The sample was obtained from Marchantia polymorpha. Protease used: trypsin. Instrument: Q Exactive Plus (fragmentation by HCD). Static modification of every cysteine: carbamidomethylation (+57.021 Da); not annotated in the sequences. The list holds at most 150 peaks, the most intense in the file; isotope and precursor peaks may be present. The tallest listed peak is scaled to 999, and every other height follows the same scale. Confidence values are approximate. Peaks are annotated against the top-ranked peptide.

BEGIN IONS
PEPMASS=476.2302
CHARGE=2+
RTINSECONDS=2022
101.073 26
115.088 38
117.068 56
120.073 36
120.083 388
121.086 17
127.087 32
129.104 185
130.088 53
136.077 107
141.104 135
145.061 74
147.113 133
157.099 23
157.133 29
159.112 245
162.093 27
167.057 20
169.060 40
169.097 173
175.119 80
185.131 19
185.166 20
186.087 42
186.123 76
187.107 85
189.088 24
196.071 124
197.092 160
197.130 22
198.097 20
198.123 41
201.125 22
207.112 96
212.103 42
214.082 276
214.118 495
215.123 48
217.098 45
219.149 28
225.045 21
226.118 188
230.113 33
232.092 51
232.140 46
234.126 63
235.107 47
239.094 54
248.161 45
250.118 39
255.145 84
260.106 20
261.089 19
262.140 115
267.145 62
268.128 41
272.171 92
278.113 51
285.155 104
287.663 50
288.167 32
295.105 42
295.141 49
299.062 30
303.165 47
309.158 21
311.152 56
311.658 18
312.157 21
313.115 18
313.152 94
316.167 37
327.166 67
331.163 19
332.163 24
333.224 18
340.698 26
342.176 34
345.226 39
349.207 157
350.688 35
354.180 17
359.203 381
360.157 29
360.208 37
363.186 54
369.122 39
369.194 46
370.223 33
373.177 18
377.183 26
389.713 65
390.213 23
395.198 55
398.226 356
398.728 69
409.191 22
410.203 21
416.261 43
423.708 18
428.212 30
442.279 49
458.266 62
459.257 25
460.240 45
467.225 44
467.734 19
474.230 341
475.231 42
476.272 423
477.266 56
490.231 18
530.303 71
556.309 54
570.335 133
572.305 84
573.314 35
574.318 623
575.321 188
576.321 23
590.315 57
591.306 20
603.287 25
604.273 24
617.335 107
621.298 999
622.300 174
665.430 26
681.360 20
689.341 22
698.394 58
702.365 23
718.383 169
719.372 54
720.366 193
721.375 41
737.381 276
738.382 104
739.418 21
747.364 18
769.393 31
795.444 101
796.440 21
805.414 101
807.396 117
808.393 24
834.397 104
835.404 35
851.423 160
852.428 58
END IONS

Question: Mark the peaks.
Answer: a2 at 117.068; imm(F) at 120.083; imm(F)+i at 121.086; b2 at 145.061; y1 at 175.119; b3-H2O at 214.082; b3 at 232.092; y2-NH3 at 255.145; y2 at 272.171; a4 at 303.165; y5(2+) at 311.152; b4-H2O at 313.152; b4 at 331.163; y3-NH3 at 342.176; y3 at 359.203; y3+i at 360.208; y7-H2O(2+) at 395.198; parent-H2O(2+) at 467.225; y4 at 474.230; y4+i at 475.231; y5-H2O at 603.287; y5-NH3 at 604.273; y5 at 621.298; y5+i at 622.300; y6 at 720.366; y6+i at 721.375; y7 at 807.396; y7+i at 808.393

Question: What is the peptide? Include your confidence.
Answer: GSSVFDSPR
Confidence in the match: 0.99
Probably co-isolated: GVPQQGLPR [z=2] - b2 at 157.099; y4 at 442.279; y5 at 570.335; y6 at 698.394; y7 at 795.444